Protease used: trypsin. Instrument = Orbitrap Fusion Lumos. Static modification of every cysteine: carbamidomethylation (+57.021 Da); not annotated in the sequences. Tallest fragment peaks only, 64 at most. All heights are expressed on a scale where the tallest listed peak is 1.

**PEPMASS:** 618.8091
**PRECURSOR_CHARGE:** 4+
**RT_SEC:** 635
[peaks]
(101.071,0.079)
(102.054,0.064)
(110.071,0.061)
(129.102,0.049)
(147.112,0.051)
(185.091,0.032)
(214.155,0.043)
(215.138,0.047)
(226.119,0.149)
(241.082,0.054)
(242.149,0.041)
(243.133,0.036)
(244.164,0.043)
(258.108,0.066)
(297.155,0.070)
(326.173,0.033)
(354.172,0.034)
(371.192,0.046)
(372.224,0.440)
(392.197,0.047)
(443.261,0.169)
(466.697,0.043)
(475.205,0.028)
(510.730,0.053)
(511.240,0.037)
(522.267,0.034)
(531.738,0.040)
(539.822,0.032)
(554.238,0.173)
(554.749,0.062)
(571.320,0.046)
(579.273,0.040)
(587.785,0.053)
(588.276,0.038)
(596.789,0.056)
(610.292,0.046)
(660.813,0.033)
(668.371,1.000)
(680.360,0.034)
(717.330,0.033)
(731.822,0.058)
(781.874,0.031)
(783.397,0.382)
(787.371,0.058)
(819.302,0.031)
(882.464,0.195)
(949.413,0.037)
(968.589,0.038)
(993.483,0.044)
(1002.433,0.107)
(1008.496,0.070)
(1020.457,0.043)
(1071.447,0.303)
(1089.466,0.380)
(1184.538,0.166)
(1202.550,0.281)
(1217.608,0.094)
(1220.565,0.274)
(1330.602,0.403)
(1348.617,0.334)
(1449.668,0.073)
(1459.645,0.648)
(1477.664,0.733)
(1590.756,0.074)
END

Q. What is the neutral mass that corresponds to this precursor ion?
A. 2471.207 Da. Working: subtract the proton mass 1.00728 from the m/z, then multiply by 4.

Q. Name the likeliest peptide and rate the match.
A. QLHCCHLASLQELVDPQAPQK
Confidence: 0.99

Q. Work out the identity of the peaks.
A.
a1: 101.071
Imm-E: 102.054
Imm-H: 110.071
y1-H2O: 129.102
y1: 147.112
a2: 214.155
internal-EL-CO: 215.138
internal-PQ: 226.119
b2: 242.149
internal-EL: 243.133
internal-QE: 258.108
internal-PQA: 297.155
y6-NH3++: 326.173
internal-LQE: 371.192
y3: 372.224
y7++: 392.197
y4: 443.261
b7-NH3++: 466.697
b7++: 475.205
b8++: 510.730
internal-PQAPQ: 522.267
b9++: 554.238
y5: 571.320
y6: 668.371
y7: 783.397
b13-NH3++: 787.371
b6-NH3: 819.302
y8: 882.464
b7: 949.413
b8-H2O: 1002.433
b8: 1020.457
b9-H2O: 1089.466
b10-H2O: 1202.550
b10: 1220.565
b11-H2O: 1330.602
b11: 1348.617
a12: 1449.668
b12-H2O: 1459.645
b12: 1477.664
b13: 1590.756

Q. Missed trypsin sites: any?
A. No, none.

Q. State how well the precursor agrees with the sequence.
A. +0.9 ppm, based on a calculated m/z of 618.8085.

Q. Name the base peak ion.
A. Peak m/z 668.371 -> y6: the last 6 residues (PQAPQK), charge 1+.